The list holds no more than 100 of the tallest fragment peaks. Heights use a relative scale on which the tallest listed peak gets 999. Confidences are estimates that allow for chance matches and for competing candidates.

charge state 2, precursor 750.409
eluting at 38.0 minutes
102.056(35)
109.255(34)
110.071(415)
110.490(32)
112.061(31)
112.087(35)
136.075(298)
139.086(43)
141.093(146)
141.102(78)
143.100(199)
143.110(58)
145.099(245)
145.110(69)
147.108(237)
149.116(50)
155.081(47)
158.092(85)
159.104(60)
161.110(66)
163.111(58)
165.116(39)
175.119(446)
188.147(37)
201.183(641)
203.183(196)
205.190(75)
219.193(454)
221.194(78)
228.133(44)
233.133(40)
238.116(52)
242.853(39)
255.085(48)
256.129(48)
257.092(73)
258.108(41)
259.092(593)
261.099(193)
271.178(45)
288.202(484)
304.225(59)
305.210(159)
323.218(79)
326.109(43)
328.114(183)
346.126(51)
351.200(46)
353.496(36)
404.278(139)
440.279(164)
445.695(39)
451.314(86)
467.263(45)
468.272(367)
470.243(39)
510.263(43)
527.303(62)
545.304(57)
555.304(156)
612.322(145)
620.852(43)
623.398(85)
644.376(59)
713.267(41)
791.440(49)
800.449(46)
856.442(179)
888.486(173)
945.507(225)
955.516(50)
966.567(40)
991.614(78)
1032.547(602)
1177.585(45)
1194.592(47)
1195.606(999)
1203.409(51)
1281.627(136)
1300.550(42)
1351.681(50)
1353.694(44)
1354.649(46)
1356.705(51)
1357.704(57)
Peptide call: (itraq8)-YSGPFVQEIR
How sure: near certain, 99%
Cleavages seen: 8 of 9 | Protein match: GED domain-containing protein (PCOR1329_LOCUS62958, A0ABN9W4I1)
Fragment matches: y1+ = 175.119, y2+ = 288.202, y4+ = 545.304, y5+ = 644.376, y6+ = 791.440, y7+ = 888.486, y8+ = 945.507, y9+ = 1032.547, b1+ = 468.272, b2+ = 555.304, b3+ = 612.322, b5+ = 856.442, b6+ = 955.516, y1-NH3+ = 158.092, y2-NH3+ = 271.178, b8-H2O+ = 1194.592, b8-NH3+ = 1195.606, a1+ = 440.279, a2+ = 527.303, GP internal = 155.081, VQ internal = 228.133, QE internal = 258.108, imm E = 102.056, imm R-NH3 = 112.087, imm Y = 136.075, cleaved tag = 305.210

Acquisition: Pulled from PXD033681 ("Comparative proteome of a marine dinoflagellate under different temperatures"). Sample from Prorocentrum donghaiense. Sample conditions: material: cells; medium: K medium in filtered seawater (30 psu); itraq mix: 19, 22, 25 and 28 °C, two biological replicates each. The protease here was trypsin. Instrument: Q Exactive; fragmentation: HCD.